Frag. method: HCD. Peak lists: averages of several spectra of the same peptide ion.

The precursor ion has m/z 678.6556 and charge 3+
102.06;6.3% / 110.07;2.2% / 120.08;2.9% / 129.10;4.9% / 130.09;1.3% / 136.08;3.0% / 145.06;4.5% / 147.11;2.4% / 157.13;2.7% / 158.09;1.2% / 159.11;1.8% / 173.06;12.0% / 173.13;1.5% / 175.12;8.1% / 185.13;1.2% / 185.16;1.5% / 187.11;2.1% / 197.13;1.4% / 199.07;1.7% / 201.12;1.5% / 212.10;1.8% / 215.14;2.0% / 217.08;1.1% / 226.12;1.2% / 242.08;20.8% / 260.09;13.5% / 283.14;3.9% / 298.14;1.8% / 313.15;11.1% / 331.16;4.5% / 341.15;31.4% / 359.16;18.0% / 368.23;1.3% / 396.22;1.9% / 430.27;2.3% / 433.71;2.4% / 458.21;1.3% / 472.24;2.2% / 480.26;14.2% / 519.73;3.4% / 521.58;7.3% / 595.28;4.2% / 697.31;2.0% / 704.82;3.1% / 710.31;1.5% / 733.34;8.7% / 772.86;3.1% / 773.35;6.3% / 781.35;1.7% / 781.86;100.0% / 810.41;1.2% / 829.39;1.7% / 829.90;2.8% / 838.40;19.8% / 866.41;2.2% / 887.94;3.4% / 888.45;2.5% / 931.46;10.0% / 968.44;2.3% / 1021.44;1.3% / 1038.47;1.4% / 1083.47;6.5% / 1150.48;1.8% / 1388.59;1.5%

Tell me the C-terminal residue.
R (arginine).

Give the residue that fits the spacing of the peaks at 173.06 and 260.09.
Subtraction gives 87.03, which matches the residue mass of serine (S) (87.03).

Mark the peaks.
mz,ion
175.12,y1
480.26,y4
595.28,y5
710.31,y6
866.41,y7
433.71,y7^2
1038.47,y9
519.73,y9^2
704.82,y13^2
733.34,y14^2
781.86,y15^2
838.40,y16^2
887.94,y17^2
931.46,y18^2
173.06,b1
260.09,b2
359.16,b3
472.24,b4
158.09,y1-17
1021.44,y9-17
1150.48,y10-17
772.86,y15-18^2
773.35,y15-17^2
829.39,y16-18^2
242.08,b2-18
341.15,b3-18
145.06,a1
331.16,a3
157.13,int(AI-28)
159.11,int(SV-28)
185.13,int(AI)
187.11,int(SV)
212.10,int(PGG)
283.14,int(PGGA)
396.22,int(PGGAI)
102.06,immonium E
136.08,immonium Y
829.90,y16-18^2 13C
888.45,y17^2 13C

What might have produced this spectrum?
* [Carbamyl]-ESVLPGGAIEGDRDDYAAR | near certain, 99%

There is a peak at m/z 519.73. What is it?
Ion y9^2 is the peak at m/z 519.73: the last 9 residues (GDRDDYAAR), charge 2+.

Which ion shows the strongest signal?
m/z 781.86 is due to y15^2, that is, the last 15 residues (PGGAIEGDRDDYAAR), charge 2+.

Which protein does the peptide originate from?
Aerobic glycerol-3-phosphate dehydrogenase (glpD, P13035), residues 383 to 401.

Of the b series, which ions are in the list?
b1, b2, b3 and b4.